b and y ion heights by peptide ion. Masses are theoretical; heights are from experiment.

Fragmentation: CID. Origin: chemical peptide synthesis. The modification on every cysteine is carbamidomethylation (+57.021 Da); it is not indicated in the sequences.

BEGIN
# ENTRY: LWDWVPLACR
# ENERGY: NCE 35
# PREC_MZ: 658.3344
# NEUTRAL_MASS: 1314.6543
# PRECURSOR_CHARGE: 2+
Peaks
300.171; 9 b_2,
335.150; 6 y_2,
358.200; 1 y_6++,
406.187; 4 y_3,
415.198; 9 b_3,
451.239; 2 y_7++,
519.271; 1 y_4,
601.277; 14 b_4,
601.792; 14 y_9++,
616.324; 100 y_5,
700.345; 53 b_5,
715.392; 17 y_6,
797.398; 4 b_6,
901.471; 13 y_7,
910.482; 5 b_7,
981.519; 6 b_8,
1016.498; 20 y_8,
1141.550; 3 b_9,
1202.578; 1 y_9
END

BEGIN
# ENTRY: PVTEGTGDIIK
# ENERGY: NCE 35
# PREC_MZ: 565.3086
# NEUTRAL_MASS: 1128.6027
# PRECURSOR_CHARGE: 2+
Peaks
197.128; 14 b_2,
260.197; 2 y_2,
298.176; 7 b_3,
373.281; 6 y_3,
416.724; 1 y_8++,
427.219; 9 b_4,
467.248; 3 y_9++,
484.240; 1 b_5,
488.308; 1 y_4,
516.782; 1 y_10++,
545.329; 6 y_5,
585.288; 1 b_6,
642.309; 1 b_7,
646.377; 6 y_6,
703.398; 27 y_7,
757.336; 6 b_8,
832.441; 13 y_8,
870.420; 3 b_9,
933.489; 100 y_9,
983.504; 5 b_10,
1032.557; 5 y_10
END

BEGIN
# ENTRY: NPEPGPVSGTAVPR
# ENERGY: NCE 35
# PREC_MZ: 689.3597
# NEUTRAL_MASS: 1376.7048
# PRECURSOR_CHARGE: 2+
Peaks
212.103; 5 b_2,
272.172; 11 y_2,
341.146; 16 b_3,
344.193; 1 y_7++,
371.240; 2 y_3,
438.198; 1 b_4,
442.253; 3 y_9++,
442.277; 3 y_4,
470.764; 2 y_10++,
495.220; 2 b_5,
519.291; 19 y_11++,
543.325; 1 y_5,
583.812; 11 y_12++,
592.273; 1 b_6,
600.346; 5 y_6,
632.338; 14 y_13++,
687.378; 1 y_7,
778.373; 1 b_8,
786.447; 1 y_8,
835.394; 1 b_9,
883.500; 5 y_9,
936.442; 1 b_10,
940.521; 4 y_10,
1007.479; 1 b_11,
1037.574; 100 y_11,
1106.548; 5 b_12,
1166.616; 2 y_12,
1203.600; 1 b_13
END

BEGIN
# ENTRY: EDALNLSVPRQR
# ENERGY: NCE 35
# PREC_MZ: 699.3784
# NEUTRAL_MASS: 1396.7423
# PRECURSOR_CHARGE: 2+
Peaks
245.077; 1 b_2,
303.178; 1 y_2,
316.114; 1 b_3,
371.720; 1 y_6++,
428.262; 1 y_7++,
429.198; 1 b_4,
459.279; 1 y_3,
485.283; 2 y_8++,
541.825; 1 y_9++,
543.241; 1 b_5,
548.293; 1 b_10++,
556.331; 8 y_4,
577.344; 100 y_10++,
612.323; 1 b_11++,
634.857; 13 y_11++,
655.400; 1 y_5,
656.325; 1 b_6,
742.432; 2 y_6,
743.357; 2 b_7,
842.425; 1 b_8,
855.516; 1 y_7,
939.478; 1 b_9,
969.559; 1 y_8,
1095.579; 1 b_10,
1153.680; 1 y_10,
1223.638; 3 b_11,
1268.707; 1 y_11
END

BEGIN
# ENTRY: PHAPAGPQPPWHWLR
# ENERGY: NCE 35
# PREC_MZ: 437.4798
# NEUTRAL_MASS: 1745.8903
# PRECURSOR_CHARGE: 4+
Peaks
175.119; 7 y_1,
202.108; 3 b_4++,
204.452; 1 y_4+++,
235.119; 6 b_2,
237.627; 1 b_5++,
237.645; 1 y_3++,
266.137; 9 b_6++,
266.478; 9 y_5+++,
288.203; 2 y_2,
306.156; 6 b_3,
306.174; 6 y_4++,
314.664; 11 b_7++,
331.180; 9 y_7+++,
378.693; 78 b_8++,
399.214; 3 y_5++,
403.209; 4 b_4,
406.217; 98 y_9+++,
425.212; 31 b_12+++,
425.224; 31 y_10+++,
427.219; 7 b_9++,
447.740; 5 y_6++,
448.904; 1 y_11+++,
474.246; 15 b_5,
474.282; 15 y_3,
475.746; 7 b_10++,
481.254; 3 y_12+++,
487.239; 6 b_13+++,
496.267; 100 y_7++,
504.933; 3 y_13+++,
524.933; 11 b_14+++,
531.267; 40 b_6,
550.620; 3 y_14+++,
560.296; 5 y_8++,
608.822; 26 y_9++,
611.341; 2 y_4,
628.320; 2 b_7,
637.315; 11 b_12++,
637.333; 11 y_10++,
672.852; 2 y_11++,
721.378; 1 y_12++,
730.355; 1 b_13++,
756.379; 2 b_8,
786.897; 1 b_14++,
797.421; 1 y_5,
825.426; 1 y_14++,
894.473; 1 y_6,
950.484; 1 b_10,
991.526; 1 y_7
END

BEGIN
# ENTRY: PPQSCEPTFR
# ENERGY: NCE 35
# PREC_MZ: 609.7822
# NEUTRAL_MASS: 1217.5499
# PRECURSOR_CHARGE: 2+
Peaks
175.119; 1 y_1,
195.113; 1 b_2,
322.187; 2 y_2,
323.171; 4 b_3,
325.169; 1 y_5++,
405.184; 1 y_6++,
410.203; 2 b_4,
423.235; 1 y_3,
448.700; 1 y_7++,
512.729; 2 y_8++,
520.288; 41 y_4,
561.256; 100 y_9++,
570.234; 2 b_5,
649.330; 6 y_5,
699.277; 18 b_6,
796.329; 1 b_7,
809.361; 9 y_6,
896.393; 34 y_7,
897.377; 17 b_8,
1024.452; 12 y_8,
1044.446; 3 b_9,
1121.504; 9 y_9
END